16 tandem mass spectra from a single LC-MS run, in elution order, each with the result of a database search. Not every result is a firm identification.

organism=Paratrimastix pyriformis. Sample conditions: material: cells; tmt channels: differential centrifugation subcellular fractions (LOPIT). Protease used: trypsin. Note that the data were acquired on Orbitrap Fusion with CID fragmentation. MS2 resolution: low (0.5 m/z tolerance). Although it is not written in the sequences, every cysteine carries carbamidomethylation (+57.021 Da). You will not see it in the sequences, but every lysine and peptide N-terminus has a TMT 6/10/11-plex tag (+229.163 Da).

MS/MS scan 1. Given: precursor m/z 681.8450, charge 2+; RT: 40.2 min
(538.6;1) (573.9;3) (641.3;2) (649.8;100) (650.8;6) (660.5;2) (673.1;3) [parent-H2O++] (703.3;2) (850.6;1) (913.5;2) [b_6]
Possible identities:
#1 ANCQPIM[Oxidation]QR [90%]

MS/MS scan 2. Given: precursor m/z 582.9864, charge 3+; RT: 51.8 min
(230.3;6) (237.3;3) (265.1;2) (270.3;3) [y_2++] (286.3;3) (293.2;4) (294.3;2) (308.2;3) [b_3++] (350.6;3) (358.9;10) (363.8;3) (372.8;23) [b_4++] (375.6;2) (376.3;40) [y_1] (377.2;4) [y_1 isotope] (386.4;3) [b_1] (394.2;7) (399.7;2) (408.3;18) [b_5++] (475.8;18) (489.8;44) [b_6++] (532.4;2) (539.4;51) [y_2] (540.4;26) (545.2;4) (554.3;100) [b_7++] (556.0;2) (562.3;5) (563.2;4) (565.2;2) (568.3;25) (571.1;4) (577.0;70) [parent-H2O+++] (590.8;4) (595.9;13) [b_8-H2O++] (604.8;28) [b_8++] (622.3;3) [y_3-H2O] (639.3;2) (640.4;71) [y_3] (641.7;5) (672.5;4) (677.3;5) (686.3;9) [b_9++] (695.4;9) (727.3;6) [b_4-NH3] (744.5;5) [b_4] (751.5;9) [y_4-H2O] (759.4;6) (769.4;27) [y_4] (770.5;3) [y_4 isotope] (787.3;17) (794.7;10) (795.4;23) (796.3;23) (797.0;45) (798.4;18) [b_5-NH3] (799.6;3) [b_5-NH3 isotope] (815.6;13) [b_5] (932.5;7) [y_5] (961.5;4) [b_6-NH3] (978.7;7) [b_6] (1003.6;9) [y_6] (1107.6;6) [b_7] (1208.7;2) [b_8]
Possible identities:
#1 RQTEAYETYK [99%]

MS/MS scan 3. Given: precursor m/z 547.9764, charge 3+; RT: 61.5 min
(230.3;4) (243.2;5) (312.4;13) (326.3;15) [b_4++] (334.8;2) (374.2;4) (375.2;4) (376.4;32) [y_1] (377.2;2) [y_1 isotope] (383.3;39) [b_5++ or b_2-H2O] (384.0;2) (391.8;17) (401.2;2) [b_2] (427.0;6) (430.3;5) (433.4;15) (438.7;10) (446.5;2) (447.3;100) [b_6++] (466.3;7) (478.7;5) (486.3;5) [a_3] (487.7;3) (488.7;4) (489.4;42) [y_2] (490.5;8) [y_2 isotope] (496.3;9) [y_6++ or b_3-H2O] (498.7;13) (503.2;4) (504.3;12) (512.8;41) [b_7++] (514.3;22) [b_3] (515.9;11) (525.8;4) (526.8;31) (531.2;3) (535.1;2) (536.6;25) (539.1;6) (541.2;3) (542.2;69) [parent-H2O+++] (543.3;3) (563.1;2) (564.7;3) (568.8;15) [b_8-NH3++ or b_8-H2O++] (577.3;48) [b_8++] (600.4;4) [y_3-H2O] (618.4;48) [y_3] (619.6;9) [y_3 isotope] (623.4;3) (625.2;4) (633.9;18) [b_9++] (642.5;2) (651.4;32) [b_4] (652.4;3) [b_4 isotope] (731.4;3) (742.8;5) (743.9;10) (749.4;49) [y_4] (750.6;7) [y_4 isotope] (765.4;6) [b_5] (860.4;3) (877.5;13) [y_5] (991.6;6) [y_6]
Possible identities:
#1 GNLHNQMELK [99%]

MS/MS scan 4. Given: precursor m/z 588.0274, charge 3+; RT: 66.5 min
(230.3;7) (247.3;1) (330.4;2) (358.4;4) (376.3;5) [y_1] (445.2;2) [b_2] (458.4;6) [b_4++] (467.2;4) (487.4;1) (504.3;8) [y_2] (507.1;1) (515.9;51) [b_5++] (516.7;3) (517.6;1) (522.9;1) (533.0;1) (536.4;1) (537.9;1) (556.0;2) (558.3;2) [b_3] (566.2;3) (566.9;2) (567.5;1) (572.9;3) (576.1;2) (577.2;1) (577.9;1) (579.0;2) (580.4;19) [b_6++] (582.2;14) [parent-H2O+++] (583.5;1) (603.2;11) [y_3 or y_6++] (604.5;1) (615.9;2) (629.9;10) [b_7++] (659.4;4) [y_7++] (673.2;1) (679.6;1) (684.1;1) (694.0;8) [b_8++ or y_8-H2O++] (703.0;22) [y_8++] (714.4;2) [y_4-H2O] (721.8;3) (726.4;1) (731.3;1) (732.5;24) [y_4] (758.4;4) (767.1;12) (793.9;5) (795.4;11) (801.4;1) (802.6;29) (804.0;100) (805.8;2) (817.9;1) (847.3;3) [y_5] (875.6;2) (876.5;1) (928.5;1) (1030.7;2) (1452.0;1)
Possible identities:
#1 QSLKDEVQK [99%]

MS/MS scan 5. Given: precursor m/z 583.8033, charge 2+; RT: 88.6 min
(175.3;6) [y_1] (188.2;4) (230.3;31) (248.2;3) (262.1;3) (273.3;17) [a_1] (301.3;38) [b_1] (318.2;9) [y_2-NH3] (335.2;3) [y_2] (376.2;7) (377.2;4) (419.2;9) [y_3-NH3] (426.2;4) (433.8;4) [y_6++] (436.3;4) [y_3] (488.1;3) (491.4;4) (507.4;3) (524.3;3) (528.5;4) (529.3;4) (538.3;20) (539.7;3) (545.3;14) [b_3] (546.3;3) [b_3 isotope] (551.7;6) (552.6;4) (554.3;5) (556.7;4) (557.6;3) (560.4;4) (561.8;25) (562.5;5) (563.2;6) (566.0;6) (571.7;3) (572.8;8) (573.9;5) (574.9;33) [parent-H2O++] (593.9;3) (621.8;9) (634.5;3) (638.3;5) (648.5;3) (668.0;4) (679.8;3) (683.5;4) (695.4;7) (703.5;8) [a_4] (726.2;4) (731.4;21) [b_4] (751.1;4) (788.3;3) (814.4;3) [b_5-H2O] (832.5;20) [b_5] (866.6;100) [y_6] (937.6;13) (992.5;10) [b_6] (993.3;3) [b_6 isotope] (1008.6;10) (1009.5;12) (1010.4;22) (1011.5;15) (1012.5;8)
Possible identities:
#1 APFWTCR [95%]

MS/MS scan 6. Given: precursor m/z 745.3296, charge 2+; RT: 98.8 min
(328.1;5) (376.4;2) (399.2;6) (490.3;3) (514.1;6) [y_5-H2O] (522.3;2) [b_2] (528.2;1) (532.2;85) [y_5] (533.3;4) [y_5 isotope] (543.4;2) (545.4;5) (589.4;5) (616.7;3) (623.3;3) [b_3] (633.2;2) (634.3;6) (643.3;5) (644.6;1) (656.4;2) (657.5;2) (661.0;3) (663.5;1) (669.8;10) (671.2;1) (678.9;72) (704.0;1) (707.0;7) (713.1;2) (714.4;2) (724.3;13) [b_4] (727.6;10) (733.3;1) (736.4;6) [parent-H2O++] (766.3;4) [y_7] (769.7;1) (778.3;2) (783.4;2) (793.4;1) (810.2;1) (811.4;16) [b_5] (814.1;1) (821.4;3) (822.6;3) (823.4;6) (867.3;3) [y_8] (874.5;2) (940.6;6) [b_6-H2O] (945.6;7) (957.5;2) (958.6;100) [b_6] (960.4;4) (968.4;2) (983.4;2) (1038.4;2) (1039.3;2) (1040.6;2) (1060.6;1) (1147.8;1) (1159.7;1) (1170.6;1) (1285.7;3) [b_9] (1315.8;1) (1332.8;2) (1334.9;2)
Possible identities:
#1 EYTTSFPDDAD [99%]

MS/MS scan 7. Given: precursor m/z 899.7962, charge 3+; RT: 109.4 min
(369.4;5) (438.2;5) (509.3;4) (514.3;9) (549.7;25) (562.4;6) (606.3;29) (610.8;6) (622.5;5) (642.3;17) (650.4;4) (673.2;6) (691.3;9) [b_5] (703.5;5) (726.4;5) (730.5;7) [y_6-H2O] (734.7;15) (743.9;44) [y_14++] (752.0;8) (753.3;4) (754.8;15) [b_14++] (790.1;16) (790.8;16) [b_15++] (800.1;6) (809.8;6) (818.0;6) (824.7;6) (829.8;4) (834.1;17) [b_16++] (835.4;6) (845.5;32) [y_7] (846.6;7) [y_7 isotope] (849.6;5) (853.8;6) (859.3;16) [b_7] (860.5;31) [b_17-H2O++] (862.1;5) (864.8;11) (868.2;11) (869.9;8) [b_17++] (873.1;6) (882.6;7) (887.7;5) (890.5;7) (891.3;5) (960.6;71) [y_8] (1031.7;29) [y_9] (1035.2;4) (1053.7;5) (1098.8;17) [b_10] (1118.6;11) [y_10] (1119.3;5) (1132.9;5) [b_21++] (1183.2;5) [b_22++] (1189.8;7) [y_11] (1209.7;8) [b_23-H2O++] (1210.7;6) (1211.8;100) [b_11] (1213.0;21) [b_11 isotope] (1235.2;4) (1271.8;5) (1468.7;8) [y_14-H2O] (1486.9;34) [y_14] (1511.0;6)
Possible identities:
#1 ATSTTPAPAAIPEAASADPWQTASR [90%]

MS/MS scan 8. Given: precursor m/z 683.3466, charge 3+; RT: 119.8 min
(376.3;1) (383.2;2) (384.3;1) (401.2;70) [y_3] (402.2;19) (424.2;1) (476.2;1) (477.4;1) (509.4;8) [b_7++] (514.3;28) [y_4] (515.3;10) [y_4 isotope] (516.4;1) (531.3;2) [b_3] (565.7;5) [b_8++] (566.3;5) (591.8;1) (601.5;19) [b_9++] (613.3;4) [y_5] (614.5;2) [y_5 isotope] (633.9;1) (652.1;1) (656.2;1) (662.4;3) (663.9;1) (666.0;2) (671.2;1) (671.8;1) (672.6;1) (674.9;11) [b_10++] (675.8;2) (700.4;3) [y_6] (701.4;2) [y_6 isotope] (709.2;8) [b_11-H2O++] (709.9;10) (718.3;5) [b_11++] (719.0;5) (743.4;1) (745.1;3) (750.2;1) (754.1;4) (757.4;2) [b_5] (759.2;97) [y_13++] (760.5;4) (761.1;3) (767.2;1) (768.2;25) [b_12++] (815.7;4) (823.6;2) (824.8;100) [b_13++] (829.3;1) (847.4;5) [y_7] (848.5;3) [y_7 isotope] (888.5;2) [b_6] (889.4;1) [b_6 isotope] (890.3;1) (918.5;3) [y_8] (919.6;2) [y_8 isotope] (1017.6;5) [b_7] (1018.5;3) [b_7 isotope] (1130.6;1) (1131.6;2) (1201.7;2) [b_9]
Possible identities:
#1 TAEPEMELAM[Oxidation]SVLPER [99%]

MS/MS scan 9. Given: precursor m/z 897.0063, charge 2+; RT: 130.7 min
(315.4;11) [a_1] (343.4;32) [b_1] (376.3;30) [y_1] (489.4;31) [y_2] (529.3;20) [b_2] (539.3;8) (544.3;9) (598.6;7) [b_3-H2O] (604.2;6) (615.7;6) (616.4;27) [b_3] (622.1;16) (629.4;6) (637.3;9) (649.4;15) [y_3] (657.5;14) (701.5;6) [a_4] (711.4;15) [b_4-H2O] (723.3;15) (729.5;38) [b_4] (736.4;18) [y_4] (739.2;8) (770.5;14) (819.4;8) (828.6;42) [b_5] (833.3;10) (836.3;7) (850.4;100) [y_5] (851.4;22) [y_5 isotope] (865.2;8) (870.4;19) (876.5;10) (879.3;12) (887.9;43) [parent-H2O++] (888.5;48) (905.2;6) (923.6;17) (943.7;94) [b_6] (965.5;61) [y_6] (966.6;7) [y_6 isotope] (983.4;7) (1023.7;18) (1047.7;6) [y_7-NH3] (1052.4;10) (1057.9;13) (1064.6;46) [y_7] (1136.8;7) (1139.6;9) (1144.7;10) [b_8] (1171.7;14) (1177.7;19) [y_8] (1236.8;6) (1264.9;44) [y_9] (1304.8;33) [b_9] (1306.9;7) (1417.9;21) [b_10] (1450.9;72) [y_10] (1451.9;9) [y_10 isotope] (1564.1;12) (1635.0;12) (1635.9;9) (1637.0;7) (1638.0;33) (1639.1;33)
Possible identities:
#1 IWSLVDNSCIK [99%]

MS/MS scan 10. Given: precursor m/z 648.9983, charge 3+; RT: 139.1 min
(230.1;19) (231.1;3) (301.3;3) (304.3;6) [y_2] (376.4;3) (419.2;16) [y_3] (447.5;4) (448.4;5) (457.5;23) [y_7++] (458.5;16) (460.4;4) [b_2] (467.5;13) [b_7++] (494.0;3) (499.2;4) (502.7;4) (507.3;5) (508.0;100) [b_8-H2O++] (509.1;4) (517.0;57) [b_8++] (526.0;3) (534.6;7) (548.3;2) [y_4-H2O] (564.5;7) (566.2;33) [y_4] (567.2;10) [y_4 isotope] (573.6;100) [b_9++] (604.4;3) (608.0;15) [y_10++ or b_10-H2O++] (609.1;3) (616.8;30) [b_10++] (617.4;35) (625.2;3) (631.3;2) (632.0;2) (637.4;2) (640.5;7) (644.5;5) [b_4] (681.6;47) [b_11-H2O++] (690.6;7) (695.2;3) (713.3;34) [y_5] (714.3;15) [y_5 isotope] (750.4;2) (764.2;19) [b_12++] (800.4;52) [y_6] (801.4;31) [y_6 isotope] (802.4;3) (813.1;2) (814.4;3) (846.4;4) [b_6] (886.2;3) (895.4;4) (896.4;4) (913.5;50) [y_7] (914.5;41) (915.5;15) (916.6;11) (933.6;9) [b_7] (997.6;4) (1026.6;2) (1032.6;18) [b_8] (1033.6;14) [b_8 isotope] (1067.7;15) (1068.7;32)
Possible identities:
#1 ETLASDSVISFFDER [99%]

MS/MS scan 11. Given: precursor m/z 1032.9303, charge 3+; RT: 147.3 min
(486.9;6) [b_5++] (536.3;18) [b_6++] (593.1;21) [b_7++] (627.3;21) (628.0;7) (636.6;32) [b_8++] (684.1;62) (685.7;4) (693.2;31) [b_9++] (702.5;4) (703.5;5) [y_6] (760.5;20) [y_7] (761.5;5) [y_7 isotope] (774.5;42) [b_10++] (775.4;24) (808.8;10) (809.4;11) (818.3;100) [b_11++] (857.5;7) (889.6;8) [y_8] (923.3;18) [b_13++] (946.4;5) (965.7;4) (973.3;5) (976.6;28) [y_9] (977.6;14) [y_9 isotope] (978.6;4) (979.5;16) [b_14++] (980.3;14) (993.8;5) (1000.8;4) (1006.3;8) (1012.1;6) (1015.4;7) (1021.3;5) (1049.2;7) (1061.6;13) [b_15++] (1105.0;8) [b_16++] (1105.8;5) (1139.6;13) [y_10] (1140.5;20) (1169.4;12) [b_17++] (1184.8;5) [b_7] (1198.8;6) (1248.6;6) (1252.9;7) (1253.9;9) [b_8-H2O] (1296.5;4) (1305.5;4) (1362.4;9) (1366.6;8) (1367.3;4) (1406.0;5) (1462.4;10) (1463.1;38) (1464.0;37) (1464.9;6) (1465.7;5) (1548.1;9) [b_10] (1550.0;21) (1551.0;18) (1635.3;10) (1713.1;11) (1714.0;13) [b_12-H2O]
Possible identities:
#1 KINASVLSLYSPILYSEGTLNSIR [99%]

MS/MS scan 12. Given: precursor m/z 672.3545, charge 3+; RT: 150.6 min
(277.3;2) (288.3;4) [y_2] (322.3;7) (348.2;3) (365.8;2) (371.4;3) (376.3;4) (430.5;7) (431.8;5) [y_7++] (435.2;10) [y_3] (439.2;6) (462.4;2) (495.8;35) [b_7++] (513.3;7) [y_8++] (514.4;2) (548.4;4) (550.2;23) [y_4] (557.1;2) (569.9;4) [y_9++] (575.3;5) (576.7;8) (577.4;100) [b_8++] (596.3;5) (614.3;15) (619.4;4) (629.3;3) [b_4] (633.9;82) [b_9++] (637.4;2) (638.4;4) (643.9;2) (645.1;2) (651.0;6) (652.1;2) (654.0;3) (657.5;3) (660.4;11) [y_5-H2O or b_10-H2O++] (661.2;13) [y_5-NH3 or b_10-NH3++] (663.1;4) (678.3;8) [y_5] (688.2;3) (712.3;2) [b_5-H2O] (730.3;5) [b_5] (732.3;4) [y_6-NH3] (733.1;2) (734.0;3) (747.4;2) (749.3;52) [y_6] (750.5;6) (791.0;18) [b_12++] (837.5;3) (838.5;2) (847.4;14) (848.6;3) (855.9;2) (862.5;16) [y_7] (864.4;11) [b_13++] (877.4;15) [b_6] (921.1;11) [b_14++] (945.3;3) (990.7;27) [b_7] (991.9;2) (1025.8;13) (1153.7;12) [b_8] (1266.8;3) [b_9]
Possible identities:
#1 NVADTFLYLAQDM[Oxidation]LR [99%]

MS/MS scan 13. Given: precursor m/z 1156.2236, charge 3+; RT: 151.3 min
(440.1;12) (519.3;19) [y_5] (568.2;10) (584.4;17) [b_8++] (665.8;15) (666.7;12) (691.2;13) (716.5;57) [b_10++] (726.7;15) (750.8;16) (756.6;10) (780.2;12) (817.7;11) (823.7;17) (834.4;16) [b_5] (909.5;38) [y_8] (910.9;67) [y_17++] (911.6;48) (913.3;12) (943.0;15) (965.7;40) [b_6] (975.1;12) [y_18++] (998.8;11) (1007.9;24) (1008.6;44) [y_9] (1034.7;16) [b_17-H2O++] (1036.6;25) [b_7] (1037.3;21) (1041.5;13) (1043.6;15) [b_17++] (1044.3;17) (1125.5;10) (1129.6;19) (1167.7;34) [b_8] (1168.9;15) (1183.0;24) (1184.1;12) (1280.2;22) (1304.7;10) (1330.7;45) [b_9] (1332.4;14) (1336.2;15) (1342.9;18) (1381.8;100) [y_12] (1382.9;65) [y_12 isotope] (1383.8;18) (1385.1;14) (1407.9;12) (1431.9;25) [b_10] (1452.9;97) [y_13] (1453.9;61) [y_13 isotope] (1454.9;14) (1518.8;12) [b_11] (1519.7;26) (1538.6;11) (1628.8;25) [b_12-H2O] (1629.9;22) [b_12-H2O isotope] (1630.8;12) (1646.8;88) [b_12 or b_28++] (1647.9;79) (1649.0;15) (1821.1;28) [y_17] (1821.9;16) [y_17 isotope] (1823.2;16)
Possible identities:
#1 LTETCMAMYTSQPTGIAPEFVEFNSGSLR [99%]

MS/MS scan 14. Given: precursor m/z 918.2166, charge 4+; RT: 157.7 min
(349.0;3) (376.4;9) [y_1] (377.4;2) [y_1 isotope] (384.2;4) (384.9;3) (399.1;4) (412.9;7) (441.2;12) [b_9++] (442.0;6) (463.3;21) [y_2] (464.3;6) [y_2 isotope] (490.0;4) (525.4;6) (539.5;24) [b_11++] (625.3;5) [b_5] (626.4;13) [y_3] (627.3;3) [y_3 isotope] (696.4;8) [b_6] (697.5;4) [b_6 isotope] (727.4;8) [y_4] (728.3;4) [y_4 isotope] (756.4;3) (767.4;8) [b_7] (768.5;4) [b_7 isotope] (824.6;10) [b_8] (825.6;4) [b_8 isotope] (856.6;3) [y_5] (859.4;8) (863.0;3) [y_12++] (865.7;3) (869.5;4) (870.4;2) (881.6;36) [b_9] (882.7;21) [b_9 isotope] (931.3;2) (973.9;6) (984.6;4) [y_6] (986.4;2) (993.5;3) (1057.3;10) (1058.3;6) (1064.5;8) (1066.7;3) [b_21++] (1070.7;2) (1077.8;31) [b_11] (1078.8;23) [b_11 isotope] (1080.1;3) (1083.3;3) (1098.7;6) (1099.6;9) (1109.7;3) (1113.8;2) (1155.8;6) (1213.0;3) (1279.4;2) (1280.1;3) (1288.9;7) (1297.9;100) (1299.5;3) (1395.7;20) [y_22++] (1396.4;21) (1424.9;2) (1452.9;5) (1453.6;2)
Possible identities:
#1 APLGGAAGGPVPGDEPLFLGEDYFEQETYSK [90%]

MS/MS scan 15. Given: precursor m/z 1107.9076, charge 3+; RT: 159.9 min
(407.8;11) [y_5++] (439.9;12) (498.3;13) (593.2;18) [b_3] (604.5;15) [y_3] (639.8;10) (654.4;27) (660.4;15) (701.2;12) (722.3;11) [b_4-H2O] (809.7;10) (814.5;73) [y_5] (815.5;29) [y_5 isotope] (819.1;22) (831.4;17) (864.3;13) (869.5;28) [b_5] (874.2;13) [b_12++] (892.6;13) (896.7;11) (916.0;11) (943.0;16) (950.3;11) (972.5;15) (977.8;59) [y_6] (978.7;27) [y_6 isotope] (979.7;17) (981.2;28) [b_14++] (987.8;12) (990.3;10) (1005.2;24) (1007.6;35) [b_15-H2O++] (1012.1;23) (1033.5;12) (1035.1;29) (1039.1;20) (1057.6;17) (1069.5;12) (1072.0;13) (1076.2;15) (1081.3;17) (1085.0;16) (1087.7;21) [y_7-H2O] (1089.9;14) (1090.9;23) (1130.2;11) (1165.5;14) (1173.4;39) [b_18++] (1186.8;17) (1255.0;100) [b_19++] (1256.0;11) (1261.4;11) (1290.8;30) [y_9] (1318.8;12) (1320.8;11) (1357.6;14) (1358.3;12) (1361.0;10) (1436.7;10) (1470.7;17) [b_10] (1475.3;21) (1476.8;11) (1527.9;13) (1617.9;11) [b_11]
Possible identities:
#1 EYAFEPNNLYFELTAGQQYPIEVK [90%]

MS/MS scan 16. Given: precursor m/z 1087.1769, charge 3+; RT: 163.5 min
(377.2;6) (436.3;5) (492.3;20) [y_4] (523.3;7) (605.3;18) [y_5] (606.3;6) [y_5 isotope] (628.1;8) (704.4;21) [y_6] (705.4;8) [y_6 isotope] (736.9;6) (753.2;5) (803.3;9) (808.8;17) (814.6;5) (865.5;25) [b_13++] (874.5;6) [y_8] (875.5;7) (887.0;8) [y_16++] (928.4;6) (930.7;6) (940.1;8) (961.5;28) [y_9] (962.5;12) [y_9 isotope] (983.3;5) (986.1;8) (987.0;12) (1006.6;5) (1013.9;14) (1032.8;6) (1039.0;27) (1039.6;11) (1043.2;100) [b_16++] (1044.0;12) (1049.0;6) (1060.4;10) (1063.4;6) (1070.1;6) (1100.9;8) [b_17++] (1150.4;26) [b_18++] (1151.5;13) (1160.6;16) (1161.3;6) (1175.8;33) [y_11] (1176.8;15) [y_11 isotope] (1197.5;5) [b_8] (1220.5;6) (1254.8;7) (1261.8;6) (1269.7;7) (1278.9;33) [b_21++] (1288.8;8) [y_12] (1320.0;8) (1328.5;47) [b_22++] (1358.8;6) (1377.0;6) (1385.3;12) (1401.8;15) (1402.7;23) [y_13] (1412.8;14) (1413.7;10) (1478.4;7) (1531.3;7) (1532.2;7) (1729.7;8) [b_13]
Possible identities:
#1 M[Oxidation]TEDMNDDGFSQIQNIDVSAVVIDAMR [55%]
#2 MTEDM[Oxidation]NDDGFSQIQNIDVSAVVIDAMR [45%]
Too few site-determining ions to place the modification firmly.